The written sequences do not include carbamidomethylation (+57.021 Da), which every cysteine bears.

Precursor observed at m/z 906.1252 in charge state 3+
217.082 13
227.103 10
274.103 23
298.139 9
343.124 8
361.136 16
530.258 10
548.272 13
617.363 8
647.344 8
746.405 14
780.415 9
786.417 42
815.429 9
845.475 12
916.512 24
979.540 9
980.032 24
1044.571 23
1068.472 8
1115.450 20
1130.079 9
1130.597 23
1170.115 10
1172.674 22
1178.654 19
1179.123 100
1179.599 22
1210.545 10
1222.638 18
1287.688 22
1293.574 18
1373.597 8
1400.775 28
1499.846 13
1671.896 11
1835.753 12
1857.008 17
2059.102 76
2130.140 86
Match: SGESPEATTNATAVLDKQAVESELLR [0.99]
Modifications: none; Precursor mass error: -0.9 ppm; Explained intensity: 53%; Bonds covered: 15 of 25; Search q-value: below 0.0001; Source protein: Uncharacterized protein (SMACR_06292, A0A8S8ZWH9); Residues: 539-564; Species: Sordaria macrospora; Neutral mass: 2715.354 Da
Matched peaks: 2130.140 (y20+), 2059.102 (y19+), 1400.775 (y12+), 916.512 (y8+), 274.103 (b3+), 1044.571 (y9+), 1287.688 (y11+), 1172.674 (y10+), 1857.008 (y17+), 361.136 (b4+), 746.405 (y6+), 1499.846 (y13+), 217.082 (int ES), 845.475 (y7+), 227.103 (int PE), 1170.115 (y22-NH3++), 298.139 (int PEA), 979.540 (y18++), 617.363 (y5+), 343.124 (b4-H2O+)

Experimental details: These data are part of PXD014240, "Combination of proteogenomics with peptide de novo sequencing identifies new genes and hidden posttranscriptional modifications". In terms of species, the sample is from Sordaria macrospora. Digest: trypsin.